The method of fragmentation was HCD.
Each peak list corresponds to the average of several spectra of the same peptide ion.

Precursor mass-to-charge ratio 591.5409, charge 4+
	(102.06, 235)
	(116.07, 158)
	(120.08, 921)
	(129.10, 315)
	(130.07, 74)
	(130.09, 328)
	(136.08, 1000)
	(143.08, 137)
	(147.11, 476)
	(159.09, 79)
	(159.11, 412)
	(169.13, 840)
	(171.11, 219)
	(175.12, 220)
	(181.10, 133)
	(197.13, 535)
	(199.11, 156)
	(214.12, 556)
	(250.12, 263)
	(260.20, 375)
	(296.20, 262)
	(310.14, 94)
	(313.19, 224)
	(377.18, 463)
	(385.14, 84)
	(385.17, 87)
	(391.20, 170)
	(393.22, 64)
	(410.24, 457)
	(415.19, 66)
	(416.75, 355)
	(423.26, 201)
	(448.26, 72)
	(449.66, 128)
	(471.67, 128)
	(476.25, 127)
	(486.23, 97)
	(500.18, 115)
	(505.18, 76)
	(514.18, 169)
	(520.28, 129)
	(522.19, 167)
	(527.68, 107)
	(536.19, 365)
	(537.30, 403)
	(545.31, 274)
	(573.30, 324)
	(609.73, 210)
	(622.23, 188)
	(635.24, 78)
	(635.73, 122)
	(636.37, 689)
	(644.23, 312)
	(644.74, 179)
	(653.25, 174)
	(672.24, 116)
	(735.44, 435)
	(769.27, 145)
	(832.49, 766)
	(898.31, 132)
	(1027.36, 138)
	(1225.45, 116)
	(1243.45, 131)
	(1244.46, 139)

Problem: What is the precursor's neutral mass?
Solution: 2362.134 Da, which is the difference m/z − 1.00728 multiplied by 4.

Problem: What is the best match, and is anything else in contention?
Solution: PTEGEYNEEFSLLPVVNYLK with a sodium ion in place of a proton (+21.982 Da); the site is not settled (firm, 99%)

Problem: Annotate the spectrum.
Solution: 102.06 (imm(E)); 120.08 (imm(F)); 129.10 (y1-H2O); 130.09 (y1-NH3); 136.08 (imm(Y)); 147.11 (y1); 169.13 (PV-CO internal); 171.11 (a2); 181.10 (b2-H2O); 197.13 (PV internal); 199.11 (b2); 214.12 (VN internal); 260.20 (y2); 296.20 (PVV internal); 310.14 (b3-H2O); 313.19 (VVN internal); 377.18 (VNY internal); 385.17 (b4); 391.20 (NYL internal); 410.24 (PVVN internal); 416.75 (y7²⁺); 423.26 (y3); 476.25 (VVNY internal); 520.28 (y4-NH3); 536.19 (b5); 537.30 (y4); 573.30 (PVVNY internal); 636.37 (y5); 735.44 (y6); 832.49 (y7)

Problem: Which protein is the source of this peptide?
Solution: Phosphoglycerate kinase (pgk, P0A799), residues 63 to 82.

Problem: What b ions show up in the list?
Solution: b2, b4 and b5.